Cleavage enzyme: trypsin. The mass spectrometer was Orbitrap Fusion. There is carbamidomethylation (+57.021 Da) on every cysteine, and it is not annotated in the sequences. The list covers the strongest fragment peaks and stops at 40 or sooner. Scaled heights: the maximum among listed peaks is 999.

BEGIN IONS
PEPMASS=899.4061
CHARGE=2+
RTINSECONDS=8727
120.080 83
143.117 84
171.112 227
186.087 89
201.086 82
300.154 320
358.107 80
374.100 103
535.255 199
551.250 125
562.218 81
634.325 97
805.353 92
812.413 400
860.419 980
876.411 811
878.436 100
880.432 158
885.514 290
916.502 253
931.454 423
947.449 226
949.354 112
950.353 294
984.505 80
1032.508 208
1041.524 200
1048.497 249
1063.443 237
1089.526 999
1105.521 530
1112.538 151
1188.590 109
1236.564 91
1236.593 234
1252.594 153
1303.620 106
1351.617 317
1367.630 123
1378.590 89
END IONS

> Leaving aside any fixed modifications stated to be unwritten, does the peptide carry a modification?
Yes. On the peptide: oxidation on M4.

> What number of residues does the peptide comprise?
Peptide length = 17 residues.

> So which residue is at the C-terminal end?
Lysine, i.e. K.

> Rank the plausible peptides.
VAEM(+15.99)DFGTAPEVADAMK
Match confidence: 99%

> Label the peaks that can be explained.
1089.53: y11
860.42: y8
931.45: y9
300.15: b3
1351.62: y13
1236.59: y12
171.11: b2
1032.51: y10
535.26: y5
634.33: y6
805.35: y15-H2O++
143.12: a2
120.08: Imm-F
201.09: internal-AE
562.22: b5

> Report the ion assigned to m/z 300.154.
Ion b3 is the peak at m/z 300.154: the first 3 residues (VAE), charge 1+.

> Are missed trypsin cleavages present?
Zero missed sites.